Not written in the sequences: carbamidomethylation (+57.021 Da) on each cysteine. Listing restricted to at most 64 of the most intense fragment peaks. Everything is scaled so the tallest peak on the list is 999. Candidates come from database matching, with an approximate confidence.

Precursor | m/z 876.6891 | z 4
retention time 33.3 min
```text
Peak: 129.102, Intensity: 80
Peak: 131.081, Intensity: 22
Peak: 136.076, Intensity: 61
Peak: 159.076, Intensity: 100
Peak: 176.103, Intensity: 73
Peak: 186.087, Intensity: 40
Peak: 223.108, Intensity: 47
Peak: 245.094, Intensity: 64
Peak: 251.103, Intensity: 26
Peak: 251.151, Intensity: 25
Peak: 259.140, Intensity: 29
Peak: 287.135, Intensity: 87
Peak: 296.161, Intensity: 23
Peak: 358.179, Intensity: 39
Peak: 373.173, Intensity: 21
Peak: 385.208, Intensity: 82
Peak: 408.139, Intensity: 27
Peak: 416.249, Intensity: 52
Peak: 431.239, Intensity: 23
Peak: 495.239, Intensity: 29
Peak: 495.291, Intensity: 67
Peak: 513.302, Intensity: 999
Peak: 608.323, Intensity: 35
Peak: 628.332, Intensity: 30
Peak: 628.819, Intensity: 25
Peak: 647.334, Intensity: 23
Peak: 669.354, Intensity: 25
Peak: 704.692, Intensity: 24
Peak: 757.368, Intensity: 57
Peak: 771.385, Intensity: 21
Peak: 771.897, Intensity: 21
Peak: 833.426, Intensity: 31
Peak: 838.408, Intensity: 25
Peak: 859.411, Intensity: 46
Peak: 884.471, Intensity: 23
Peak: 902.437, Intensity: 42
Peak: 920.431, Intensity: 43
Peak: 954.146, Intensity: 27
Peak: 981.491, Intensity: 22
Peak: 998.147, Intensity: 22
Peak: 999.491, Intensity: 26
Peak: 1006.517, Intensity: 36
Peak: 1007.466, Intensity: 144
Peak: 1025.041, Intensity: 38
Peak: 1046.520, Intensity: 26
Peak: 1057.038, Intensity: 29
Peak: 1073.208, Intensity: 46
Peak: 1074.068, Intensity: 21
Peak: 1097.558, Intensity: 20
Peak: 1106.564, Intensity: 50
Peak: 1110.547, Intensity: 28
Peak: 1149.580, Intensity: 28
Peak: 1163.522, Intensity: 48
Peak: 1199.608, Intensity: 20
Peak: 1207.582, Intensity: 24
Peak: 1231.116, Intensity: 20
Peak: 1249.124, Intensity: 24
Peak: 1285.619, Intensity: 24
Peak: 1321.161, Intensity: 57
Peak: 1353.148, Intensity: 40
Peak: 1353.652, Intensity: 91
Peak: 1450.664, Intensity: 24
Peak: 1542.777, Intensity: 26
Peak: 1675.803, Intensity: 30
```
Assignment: TGQPM(ox)IHIYLDKETGKPKGDATVSYEDPPTAK (confidence 0.90)
Elemental formula: C154H243N39O52S | Theoretical neutral mass: 3502.7290 Da | Precursor error: -0.5 ppm | Explained intensity: 71% | Backbone bonds with an ion: 15 of 31 | Protein: RNA-binding protein EWS (EWSR1, Q01844) | Location: 393-424 | Residues the ladder does not order: T1-G2, P4-I6, H7-D11, K12-E13, T14-K16, P17-K18, G19-A21, P29-K32
Ions assigned: y1-H2O 129.10 | a2 131.08 | imm Y 136.08 | b2 159.08 | internal GQ 186.09 | internal SY-CO 223.11 | internal PM(ox) 245.09 | internal SY 251.10 | internal IH 251.15 | a3 259.14 | b3 287.14 | internal PPT 296.16 | internal PM(ox)I 358.18 | internal DKE 373.17 | internal YED 408.14 | y4 416.25 | y9-H2O++ 495.24 | y5-H2O 495.29 | y5 513.30 | internal PM(ox)IHI 608.32 | y6 628.33 | y7 757.37 | internal PM(ox)IHIY 771.39 | y16++ 838.41 | y8 920.43 | y26+++ 954.15 | y19++ 981.49 | y9 1007.47 | y29+++ 1073.21 | b22++ 1199.61 | y11 1207.58 | b23++ 1249.12 | b11 1285.62 | y14 1450.66 | b13 1542.78 | y16 1675.80

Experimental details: Biological source: Homo sapiens. Sample details: clinical group: histologically normal; time: fetal; material: testis; extract: basic reversed-phase peptide fractionation; method: basic reversed-phase fractionation, LTQ Orbitrap Elite; fraction: 05. enzyme=trypsin. The spectra were recorded with HCD fragmentation.